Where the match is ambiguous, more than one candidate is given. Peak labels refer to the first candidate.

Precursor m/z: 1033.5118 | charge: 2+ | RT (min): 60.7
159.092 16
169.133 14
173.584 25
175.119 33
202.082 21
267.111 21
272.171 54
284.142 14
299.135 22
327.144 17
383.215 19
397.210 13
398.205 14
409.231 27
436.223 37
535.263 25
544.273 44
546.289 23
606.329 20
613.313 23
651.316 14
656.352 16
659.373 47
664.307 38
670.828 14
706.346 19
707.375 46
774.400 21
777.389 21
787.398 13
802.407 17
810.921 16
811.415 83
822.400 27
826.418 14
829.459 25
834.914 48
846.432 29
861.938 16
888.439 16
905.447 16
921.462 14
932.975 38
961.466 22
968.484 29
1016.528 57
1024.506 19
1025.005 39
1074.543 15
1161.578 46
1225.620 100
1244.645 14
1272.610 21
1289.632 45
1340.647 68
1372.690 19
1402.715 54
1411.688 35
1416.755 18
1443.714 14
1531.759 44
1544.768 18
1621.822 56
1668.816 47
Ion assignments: y1 (175.12), y7 (846.43), y8 (961.47), y9 (1074.54), y10 (1161.58), y11 (1289.63), y12 (1402.72), y13 (1531.76), y14 (1668.82), y14(2+) (834.91), y16(2+) (932.98), b2 (202.08), b3 (299.14), b4 (398.21), b5 (535.26), b6 (664.31), b7 (777.39), b8 (905.45), y11-17 (1272.61), parent-18(2+) (1024.51), parent-17(2+) (1025.01)
Peptide candidates:
  SNPVHEIQSLDEVTNLDR (prob. 99%)
Molecular formula: C86H140N26O33 | Calculated mass: 2065.0076 Da | Precursor error: +0.7 ppm | Cleavages seen: 11 of 17 | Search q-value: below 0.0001 | Observed mass: 2065.009 Da | Order not shown by the fragments: S1-N2, E12-D17

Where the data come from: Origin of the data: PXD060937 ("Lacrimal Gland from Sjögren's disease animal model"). The sample material stems from Mus musculus. The study compares the lacrimal gland proteome of a mouse model of Sjögren's disease and aqueous-deficient dry eye with wild-type control mice. Lacrimal glands from 38-week-old male NOD-derived NOR/LtJ mice and age- and sex-matched BALB/c controls were analysed by label-free quantitative proteomics. Lacrimal glands lysed in 8 M urea buffer, sonicated; 200 µg protein digested with trypsin/Lys-C on S-Trap; nanoLC (C18, 120 min gradient) on Orbitrap Fusion, DDA top-20 HCD, label-free quantitation. Experimental condition: material: lacrimal gland; strain: NOR/LtJ (NOD-derived); health: Sjögren's disease model (dry eye); time: 38 weeks of age; extract: urea lysate, S-Trap tryptic digest. The protease here was trypsin. Acquisition: HCD on Orbitrap Fusion ETD.